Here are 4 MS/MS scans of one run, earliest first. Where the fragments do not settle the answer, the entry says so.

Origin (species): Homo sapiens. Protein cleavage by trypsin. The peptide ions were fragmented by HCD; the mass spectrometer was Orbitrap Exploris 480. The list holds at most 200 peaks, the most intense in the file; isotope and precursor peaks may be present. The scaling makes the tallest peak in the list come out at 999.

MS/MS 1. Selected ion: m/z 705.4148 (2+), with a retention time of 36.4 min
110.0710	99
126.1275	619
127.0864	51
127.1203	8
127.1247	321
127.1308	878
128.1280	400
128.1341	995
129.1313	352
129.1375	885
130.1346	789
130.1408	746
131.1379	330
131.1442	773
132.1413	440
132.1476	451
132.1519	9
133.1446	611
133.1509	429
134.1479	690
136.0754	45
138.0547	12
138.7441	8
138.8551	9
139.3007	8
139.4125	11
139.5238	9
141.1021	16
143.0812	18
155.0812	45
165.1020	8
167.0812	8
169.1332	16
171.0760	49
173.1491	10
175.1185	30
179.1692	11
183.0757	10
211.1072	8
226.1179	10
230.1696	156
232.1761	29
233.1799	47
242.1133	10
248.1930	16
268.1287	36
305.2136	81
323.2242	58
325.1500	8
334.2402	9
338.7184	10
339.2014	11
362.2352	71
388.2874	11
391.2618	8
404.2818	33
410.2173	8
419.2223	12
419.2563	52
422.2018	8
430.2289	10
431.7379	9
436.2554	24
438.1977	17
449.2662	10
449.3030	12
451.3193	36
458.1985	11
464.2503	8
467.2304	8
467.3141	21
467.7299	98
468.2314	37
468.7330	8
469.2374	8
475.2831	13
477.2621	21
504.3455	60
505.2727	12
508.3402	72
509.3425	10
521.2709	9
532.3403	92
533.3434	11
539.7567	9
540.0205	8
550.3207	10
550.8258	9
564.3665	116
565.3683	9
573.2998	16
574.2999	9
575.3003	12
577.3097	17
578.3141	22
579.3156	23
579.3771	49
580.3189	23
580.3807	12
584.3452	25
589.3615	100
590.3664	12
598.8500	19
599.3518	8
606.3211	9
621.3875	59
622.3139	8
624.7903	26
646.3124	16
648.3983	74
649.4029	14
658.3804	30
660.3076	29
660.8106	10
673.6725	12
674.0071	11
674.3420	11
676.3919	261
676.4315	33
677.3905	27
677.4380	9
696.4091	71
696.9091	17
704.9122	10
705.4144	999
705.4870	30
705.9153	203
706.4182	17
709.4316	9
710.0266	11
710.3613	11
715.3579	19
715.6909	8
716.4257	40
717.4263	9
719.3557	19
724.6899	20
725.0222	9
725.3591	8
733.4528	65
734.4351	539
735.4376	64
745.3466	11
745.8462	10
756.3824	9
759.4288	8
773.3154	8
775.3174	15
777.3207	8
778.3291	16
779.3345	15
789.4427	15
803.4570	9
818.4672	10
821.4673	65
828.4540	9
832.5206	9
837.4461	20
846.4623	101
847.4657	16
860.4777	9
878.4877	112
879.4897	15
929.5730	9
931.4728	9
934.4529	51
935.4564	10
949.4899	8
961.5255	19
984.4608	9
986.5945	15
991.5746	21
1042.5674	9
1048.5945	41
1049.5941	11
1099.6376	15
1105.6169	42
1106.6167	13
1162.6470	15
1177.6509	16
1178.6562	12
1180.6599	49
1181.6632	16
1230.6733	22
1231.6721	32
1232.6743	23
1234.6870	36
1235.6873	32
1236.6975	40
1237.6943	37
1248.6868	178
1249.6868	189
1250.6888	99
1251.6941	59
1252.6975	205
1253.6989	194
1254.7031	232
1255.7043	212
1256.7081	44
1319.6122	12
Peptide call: [TMTpro]-GGLGSP[Oxidation]GP[Oxidation]K[TMTpro] (90%)
Fragment annotation:
ion	m/z
reporter ion	126.13
reporter ion	127.12
reporter ion	127.12
reporter ion	127.13
reporter ion	128.13
reporter ion	128.13
reporter ion	129.13
reporter ion	129.14
reporter ion	130.13
reporter ion	130.14
reporter ion	131.14
reporter ion	131.14
reporter ion	132.14
reporter ion	132.15
reporter ion	132.15
reporter ion	133.14
reporter ion	133.15
reporter ion	134.15
tag ion	305.21
a1	334.24
b1	362.24
a2	391.26
b2	419.26
y1	451.32
a3	504.35
b3	532.34
b3 iso1	533.34
y2	564.37
y2 iso1	565.37
b4	589.36
b4 iso1	590.37
y3	621.39
a5	648.40
a5 iso1	649.40
b5-H2O	658.38
b5	676.39
b5 iso1	677.39
p-H2O++	696.41
p-H2O++ iso1	696.91
p++	705.41
p++ iso1	705.92
p++ iso2	706.42
y4-H2O	716.43
y4-H2O iso1	717.43
y4	734.44
y4 iso1	735.44
b6	789.44
y5-H2O	803.46
a7	818.47
y5	821.47
b7-H2O	828.45
b7	846.46
b7 iso1	847.47
y6-H2O	860.48
y6	878.49
y6 iso1	879.49
y7	991.57
y8	1048.59
y8 iso1	1049.59

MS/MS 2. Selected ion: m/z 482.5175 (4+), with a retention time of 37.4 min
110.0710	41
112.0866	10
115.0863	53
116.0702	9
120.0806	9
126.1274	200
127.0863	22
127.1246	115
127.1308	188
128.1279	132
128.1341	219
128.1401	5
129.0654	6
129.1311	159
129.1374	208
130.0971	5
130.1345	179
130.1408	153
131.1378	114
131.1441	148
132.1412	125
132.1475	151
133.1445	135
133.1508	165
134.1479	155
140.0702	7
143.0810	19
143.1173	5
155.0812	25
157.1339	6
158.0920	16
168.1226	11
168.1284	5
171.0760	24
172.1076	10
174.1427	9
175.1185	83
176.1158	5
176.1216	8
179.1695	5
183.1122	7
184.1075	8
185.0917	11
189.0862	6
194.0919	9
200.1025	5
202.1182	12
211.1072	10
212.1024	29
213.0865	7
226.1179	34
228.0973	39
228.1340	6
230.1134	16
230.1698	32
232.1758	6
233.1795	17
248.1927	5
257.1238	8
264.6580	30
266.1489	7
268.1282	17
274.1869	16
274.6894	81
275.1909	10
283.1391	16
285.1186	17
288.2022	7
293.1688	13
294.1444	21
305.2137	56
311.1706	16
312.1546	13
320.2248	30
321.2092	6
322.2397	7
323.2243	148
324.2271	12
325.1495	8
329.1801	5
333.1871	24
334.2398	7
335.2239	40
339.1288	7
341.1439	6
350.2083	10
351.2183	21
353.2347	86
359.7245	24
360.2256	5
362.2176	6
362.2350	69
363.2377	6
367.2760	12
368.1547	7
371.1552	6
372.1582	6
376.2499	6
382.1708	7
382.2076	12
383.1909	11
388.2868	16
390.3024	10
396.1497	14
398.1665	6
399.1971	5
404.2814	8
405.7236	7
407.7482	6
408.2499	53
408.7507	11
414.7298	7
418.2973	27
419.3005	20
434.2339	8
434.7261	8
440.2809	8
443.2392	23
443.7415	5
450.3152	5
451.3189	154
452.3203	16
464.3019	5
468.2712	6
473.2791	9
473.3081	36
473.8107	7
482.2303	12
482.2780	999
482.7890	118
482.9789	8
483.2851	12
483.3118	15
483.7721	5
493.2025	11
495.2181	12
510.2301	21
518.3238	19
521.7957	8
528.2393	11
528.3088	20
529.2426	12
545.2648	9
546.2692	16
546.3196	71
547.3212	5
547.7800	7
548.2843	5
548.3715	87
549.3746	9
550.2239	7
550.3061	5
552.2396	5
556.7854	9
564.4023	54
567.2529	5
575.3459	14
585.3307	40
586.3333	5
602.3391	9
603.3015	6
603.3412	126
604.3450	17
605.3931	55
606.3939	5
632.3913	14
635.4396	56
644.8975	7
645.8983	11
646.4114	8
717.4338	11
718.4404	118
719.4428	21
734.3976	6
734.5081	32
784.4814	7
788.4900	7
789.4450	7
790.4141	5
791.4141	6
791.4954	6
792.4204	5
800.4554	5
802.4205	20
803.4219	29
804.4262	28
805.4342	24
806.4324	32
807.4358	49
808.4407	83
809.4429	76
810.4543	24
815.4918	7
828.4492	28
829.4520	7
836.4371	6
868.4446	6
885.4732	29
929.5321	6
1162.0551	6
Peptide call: [TMTpro]-GPSGPQGP[Oxidation]GGPP[Oxidation]GPK[TMTpro] (70%); or something else (30%)
Fragment annotation:
ion	m/z
reporter ion	126.13
reporter ion	127.12
reporter ion	127.13
reporter ion	128.13
reporter ion	128.13
reporter ion	128.14
reporter ion	129.13
reporter ion	129.14
reporter ion	130.13
reporter ion	130.14
reporter ion	131.14
reporter ion	131.14
reporter ion	132.14
reporter ion	132.15
reporter ion	133.14
reporter ion	133.15
reporter ion	134.15
int GGP	212.10
int GP[Oxidation]G	228.10
int GPP[Oxidation]	268.13
y2++	274.69
y2++ iso1	275.19
int GPQ	283.14
int GP[Oxidation]GG	285.12
tag ion	305.21
int P[Oxidation]GGP	325.15
a1	334.24
y4++	359.72
y4++ iso1	360.23
b1	362.24
b1 iso1	363.24
y5++	408.25
y5++ iso1	408.75
y1	451.32
y1 iso1	452.32
int P[Oxidation]GGPP[Oxidation]G	495.22
int PQGP[Oxidation]GG	510.23
a3	518.32
y8++	521.80
b3-H2O	528.31
b3	546.32
b3 iso1	547.32
y2	548.37
y2 iso1	549.37
y9++	550.31
a4	575.35
b4-H2O	585.33
b4-H2O iso1	586.33
b4	603.34
b4 iso1	604.35
y3	605.39
y3 iso1	606.39
y4	718.44
y4 iso1	719.44
a6	800.46
y5	815.49
b6	828.45
b6 iso1	829.45
b7-NH3	868.44
b7	885.47
y7	929.53

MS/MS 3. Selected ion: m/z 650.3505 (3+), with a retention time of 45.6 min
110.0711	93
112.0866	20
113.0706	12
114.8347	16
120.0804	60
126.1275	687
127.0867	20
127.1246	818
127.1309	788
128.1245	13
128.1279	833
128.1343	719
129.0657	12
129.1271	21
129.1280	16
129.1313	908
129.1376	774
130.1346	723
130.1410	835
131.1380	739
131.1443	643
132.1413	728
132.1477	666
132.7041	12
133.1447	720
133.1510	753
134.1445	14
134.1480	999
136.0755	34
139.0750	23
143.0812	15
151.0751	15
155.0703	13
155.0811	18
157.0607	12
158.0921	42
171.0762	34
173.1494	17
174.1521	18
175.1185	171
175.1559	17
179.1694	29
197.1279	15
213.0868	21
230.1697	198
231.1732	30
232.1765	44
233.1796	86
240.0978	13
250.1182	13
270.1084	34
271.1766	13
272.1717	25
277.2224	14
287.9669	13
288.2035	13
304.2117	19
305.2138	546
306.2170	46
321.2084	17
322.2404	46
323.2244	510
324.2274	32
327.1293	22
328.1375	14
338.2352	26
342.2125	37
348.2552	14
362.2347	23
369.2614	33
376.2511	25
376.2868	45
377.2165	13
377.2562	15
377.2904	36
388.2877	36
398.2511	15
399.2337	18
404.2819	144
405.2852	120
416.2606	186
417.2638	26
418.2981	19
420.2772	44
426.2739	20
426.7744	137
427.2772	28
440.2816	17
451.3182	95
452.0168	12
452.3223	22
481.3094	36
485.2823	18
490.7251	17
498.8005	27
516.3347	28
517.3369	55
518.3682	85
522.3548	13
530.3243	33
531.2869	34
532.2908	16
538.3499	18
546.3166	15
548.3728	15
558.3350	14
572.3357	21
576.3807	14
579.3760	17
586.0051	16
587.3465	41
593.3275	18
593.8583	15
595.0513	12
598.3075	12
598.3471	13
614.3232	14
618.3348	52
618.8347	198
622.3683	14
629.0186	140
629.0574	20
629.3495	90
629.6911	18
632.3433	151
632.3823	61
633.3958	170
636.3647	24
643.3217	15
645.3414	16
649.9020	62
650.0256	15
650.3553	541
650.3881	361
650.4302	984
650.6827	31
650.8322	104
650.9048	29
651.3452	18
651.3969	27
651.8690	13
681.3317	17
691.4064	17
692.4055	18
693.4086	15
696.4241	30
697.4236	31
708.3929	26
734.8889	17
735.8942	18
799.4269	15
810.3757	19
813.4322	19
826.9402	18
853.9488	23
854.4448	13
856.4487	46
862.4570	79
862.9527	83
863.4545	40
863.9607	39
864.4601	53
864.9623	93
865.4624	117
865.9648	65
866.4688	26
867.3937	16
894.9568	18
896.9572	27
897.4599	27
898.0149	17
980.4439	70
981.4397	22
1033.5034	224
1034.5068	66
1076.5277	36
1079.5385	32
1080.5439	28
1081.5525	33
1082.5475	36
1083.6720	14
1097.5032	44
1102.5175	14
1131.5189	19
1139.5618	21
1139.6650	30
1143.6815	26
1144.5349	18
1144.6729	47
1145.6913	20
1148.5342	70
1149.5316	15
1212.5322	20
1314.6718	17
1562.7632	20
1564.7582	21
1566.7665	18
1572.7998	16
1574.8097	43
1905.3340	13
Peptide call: [TMTpro]-K[TMTpro]DSGFQM[Oxidation]N[Deamidated]QLR (90%)
Fragment annotation:
ion	m/z
Imm-R-NH3	112.09
Imm-F	120.08
reporter ion	126.13
reporter ion	127.12
reporter ion	127.13
reporter ion	128.12
reporter ion	128.13
reporter ion	128.13
reporter ion	129.13
reporter ion	129.13
reporter ion	129.13
reporter ion	129.14
reporter ion	130.13
reporter ion	130.14
reporter ion	131.14
reporter ion	131.14
reporter ion	132.14
reporter ion	132.15
reporter ion	133.14
reporter ion	133.15
reporter ion	134.14
reporter ion	134.15
y1-NH3	158.09
y1	175.12
y2-NH3	271.18
y2	288.20
tag ion	305.21
tag ion iso1	306.22
b1++	369.26
y3-H2O	398.25
y3-NH3	399.23
y3	416.26
y3 iso1	417.26
b2++	426.77
b2++ iso1	427.28
b4++	498.80
y4	531.29
y4 iso1	532.29
b5++	572.34
y5-CH4SO	614.32
p-CH4SO+++	629.02
p-CH4SO+++ iso1	629.35
b6++	636.36
p+++	650.36
y9-CH4SO	1033.50
y9-CH4SO iso1	1034.51
y9	1097.50
y10-CH4SO	1148.53
y10-CH4SO iso1	1149.53
y10	1212.53

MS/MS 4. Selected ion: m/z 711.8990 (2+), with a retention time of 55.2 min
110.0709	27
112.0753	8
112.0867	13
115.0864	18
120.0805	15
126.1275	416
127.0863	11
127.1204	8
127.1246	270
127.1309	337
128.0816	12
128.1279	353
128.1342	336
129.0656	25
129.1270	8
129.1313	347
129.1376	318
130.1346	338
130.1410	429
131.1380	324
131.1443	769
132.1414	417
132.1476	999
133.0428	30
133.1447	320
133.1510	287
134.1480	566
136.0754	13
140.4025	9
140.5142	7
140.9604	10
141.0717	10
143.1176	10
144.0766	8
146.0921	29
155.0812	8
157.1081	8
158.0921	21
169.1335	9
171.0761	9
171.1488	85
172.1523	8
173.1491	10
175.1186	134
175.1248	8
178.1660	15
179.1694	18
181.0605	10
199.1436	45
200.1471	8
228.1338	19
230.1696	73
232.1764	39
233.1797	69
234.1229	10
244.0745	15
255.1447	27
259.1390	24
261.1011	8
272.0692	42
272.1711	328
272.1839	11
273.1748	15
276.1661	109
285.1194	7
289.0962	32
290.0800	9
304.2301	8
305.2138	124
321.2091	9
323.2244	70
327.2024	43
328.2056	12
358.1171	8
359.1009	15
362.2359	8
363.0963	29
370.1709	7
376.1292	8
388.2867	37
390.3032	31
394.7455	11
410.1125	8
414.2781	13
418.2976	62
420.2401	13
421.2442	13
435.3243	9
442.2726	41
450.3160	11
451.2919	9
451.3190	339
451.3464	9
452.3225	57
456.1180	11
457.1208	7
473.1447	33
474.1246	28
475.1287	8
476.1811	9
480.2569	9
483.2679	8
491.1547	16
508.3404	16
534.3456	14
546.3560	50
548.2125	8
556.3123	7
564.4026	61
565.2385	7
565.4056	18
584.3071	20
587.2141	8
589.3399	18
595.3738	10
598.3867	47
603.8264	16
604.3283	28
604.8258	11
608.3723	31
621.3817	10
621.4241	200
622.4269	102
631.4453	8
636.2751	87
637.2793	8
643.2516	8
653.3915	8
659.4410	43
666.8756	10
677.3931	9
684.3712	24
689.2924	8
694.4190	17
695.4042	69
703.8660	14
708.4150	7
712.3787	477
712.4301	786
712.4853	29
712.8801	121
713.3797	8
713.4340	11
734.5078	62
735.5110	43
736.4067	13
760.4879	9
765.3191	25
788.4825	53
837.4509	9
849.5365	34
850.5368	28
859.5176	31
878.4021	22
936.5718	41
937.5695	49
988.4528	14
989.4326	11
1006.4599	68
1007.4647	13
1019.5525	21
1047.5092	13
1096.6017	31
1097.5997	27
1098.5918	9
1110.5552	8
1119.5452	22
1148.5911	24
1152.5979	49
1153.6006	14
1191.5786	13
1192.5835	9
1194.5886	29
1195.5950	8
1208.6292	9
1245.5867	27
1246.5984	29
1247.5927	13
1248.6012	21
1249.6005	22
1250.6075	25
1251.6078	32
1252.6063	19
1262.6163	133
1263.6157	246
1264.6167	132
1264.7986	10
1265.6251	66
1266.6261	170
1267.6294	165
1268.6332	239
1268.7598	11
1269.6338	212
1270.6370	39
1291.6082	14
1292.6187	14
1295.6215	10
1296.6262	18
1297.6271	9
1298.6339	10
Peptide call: VVQC[Carbamidomethyl]SDLGLK[TMTpro] (99%)
Fragment annotation:
ion	m/z
reporter ion	126.13
reporter ion	127.12
reporter ion	127.12
reporter ion	127.13
reporter ion	128.13
reporter ion	128.13
reporter ion	129.13
reporter ion	129.13
reporter ion	129.14
reporter ion	130.13
reporter ion	130.14
reporter ion	131.14
reporter ion	131.14
reporter ion	132.14
reporter ion	132.15
Imm-C(cam)	133.04
reporter ion	133.14
reporter ion	133.15
reporter ion	134.15
a2	171.15
a2 iso1	172.15
b2	199.14
b2 iso1	200.15
tag ion	305.21
b3	327.20
b3 iso1	328.21
int QC[Carbamidomethyl]S-H2O	358.12
int C[Carbamidomethyl]SD	363.10
int QC[Carbamidomethyl]S	376.13
y1	451.32
y1 iso1	452.32
int C[Carbamidomethyl]SDL	476.18
int QC[Carbamidomethyl]SD	491.15
y2	564.40
y2 iso1	565.41
y8-H2O++	603.83
y3	621.42
y3 iso1	622.43
b6	689.29
y4	734.51
y4 iso1	735.51
y5	849.54
y5 iso1	850.54
y6	936.57
y7	1096.60
y7 iso1	1097.60